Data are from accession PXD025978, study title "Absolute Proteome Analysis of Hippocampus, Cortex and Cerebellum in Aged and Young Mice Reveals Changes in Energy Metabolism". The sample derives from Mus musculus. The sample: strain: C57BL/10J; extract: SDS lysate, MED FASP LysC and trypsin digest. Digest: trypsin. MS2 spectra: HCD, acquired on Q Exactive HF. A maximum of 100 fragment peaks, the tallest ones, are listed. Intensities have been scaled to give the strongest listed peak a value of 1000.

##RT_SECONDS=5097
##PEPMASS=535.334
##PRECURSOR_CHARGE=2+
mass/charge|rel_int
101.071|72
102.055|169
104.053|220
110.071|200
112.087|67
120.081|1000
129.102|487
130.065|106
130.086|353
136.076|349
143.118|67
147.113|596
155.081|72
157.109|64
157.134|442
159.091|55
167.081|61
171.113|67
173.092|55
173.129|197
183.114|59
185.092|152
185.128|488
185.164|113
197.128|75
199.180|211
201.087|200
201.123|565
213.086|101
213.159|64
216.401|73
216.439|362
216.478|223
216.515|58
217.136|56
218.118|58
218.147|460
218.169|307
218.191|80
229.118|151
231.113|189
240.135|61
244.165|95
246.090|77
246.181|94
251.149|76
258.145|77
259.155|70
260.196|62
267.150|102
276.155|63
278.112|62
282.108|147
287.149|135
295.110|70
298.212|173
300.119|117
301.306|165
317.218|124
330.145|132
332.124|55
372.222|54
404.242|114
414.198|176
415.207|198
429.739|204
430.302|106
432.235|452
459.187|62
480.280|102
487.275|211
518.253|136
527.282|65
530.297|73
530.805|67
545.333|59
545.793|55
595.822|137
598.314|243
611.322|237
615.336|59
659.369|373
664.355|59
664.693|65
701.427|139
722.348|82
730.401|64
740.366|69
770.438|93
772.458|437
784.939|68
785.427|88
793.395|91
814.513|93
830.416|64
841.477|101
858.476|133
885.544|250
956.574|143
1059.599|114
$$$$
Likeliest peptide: LALLNDALVK 0.98
Molecular formula: C49H88N12O14 | Intensity explained: 26% | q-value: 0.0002 | Species: Mus musculus
Peak identities: 147.113 (y1+); 185.128 (b2+); 129.102 (y1-H2O+); 157.134 (a2+); 772.458 (y7+); 659.369 (y6+); 130.086 (y1-NH3+); 885.544 (y8+); 414.198 (int LNDA); 298.212 (b3+); 956.574 (y9+); 430.302 (y4+); 246.181 (y2+); 545.333 (y5+)